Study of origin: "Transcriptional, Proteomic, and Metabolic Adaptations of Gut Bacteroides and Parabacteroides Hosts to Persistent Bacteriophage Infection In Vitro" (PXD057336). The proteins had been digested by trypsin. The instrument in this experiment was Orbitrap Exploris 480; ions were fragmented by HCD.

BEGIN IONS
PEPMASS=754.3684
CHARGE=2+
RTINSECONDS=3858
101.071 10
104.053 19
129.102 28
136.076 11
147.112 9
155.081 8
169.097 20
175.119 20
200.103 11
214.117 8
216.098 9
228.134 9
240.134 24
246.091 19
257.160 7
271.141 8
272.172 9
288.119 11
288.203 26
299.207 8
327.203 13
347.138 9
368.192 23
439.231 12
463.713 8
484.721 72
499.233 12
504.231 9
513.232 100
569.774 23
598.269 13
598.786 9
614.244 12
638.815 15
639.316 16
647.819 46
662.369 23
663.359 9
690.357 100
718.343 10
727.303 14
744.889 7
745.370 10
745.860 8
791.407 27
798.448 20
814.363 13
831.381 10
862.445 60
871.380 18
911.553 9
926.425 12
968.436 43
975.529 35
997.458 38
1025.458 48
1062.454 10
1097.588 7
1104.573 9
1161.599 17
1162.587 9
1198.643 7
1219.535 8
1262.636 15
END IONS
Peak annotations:
175.119 → y1
288.203 → y2
662.369 → y6
791.407 → y7
862.445 → y8
975.529 → y9
1104.573 → y10
1161.599 → y11
1262.636 → y12
246.091 → b2
347.138 → b3
798.448 → y8-CH4SO
1097.588 → y11-CH4SO
1198.643 → y12-CH4SO
288.119 → TGE internal
104.053 → immonium M
Top hit: MNTGEIAEGAM(ox)VLR (99%)
Monoisotopic mass: 1506.7170 Da | Error: +3.4 ppm | Cleavages seen: 9 of 13 | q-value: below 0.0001 | Measured neutral mass: 1506.722 Da | Stretches of unproven order: M1-N2, G9-V12